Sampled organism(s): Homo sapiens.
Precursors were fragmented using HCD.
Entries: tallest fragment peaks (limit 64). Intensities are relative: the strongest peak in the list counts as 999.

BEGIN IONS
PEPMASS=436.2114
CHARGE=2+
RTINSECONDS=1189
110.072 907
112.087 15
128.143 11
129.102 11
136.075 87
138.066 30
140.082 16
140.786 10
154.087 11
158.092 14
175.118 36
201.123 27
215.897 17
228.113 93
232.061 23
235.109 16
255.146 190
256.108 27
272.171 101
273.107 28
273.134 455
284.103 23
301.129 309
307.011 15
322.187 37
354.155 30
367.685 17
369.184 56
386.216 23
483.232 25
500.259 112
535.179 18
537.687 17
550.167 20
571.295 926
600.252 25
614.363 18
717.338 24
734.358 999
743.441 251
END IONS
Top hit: HYANNPR, 99%
Modifications: none
Elemental formula: C37H54N14O11
Calculated monoisotopic mass: 870.4096 Da
Mass error: -1.6 ppm
Explained intensity: 86%
Source protein: Ectonucleotide pyrophosphatase/phosphodiesterase family member 7 (ENPP7, Q6UWV6)
Protein positions: 320-326
Neutral mass: 870.408 Da
Stretches of unproven order: none
What each peak is: 734.358 y6 | 571.295 y5 | 110.072 imm(H) | 273.134 a2 | 301.129 b2 | 255.146 y2-NH3 | 500.259 y4 | 272.171 y2 | 136.075 imm(Y) | 369.184 y3-NH3 | 175.118 y1 | 354.155 b3-H2O | 600.252 b5 | 483.232 y4-NH3 | 717.338 y6-NH3 | 386.216 y3 | 367.685 y6²⁺ | 235.109 int YA | 112.087 imm(R-NH3) | 158.092 y1-NH3